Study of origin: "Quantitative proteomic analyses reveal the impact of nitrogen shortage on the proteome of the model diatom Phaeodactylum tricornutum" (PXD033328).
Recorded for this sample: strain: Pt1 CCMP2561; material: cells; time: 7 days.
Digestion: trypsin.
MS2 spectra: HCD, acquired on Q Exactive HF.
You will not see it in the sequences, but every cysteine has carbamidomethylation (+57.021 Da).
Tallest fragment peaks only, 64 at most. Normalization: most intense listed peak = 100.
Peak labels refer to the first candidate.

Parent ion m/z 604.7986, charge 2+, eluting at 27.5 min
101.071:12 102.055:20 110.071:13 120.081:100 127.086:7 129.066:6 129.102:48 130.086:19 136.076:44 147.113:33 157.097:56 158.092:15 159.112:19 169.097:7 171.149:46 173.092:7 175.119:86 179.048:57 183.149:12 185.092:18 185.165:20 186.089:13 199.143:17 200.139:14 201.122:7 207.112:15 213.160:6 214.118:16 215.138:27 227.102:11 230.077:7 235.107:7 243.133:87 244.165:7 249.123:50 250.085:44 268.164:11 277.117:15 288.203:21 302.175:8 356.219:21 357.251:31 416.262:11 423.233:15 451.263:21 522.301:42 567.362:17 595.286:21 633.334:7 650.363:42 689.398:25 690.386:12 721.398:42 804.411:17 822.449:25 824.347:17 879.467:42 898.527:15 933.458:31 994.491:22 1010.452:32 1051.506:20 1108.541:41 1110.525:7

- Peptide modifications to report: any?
  No, none to report.

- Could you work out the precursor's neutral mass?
  It comes to 1207.583 Da, via (m/z − 1.00728) × 2.

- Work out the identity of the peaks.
  175.119  y1
423.233  y3
595.286  y5
824.347  y7
1010.452  y9
199.143  b2
158.092  y1-NH3
268.164  b3-H2O
171.149  a2
120.081  F immonium

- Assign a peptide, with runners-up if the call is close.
  1) VVSVNDGDTFR [very strong, 99%]

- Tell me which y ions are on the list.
  y1, y3, y5, y7 and y9.

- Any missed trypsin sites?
  None.

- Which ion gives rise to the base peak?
  At m/z 120.081 the ion is F immonium, which denotes the immonium ion of phenylalanine.